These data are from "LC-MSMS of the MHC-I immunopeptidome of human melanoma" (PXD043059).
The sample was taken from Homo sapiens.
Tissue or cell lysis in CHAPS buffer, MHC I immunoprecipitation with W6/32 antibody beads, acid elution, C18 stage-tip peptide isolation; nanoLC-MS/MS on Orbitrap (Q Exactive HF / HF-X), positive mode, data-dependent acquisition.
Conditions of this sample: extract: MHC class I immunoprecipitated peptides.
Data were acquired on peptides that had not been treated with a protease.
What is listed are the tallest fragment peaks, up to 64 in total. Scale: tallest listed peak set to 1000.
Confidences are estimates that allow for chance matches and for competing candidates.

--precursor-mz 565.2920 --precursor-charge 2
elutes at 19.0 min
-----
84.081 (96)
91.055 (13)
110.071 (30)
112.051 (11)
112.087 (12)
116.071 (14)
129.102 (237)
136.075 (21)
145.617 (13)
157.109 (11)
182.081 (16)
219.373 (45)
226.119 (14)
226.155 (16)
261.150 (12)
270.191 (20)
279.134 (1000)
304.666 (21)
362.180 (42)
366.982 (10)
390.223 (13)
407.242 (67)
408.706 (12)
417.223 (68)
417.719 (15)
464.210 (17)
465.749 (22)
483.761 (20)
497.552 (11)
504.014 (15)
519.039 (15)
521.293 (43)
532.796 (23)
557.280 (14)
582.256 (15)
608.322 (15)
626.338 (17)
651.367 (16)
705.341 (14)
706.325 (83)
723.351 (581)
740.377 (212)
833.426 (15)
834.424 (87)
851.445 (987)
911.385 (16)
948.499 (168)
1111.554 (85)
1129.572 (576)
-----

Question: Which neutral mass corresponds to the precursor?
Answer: Mass (neutral) 1128.569 Da, computed as (m/z − 1.00728) × 2.

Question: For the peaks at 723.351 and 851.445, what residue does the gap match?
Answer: Spacing 128.094 -> lysine (K), residue mass 128.095.

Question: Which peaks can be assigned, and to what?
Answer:
182.081,y1
279.134,y2
270.191,b2
521.293,b4
261.150,b4++
608.322,b5
304.666,b5++
723.351,b6
362.180,b6++
851.445,b7
948.499,b8
390.223,b3-NH3
705.341,b6-H2O
706.325,b6-NH3
834.424,b7-NH3
417.223,b7-H2O++
465.749,b8-H2O++
1129.572,parent
226.155,int(KP)
84.081,imm. K-NH3
110.071,imm. H
112.087,imm. R-NH3
136.075,imm. Y

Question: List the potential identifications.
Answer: RIHNSDKPY
P(correct): 99%

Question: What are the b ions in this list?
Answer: b2, b4, b5, b6, b7 and b8.

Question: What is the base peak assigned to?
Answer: That's y2 at m/z 279.134, in other words the last 2 residues (PY), charge 1+.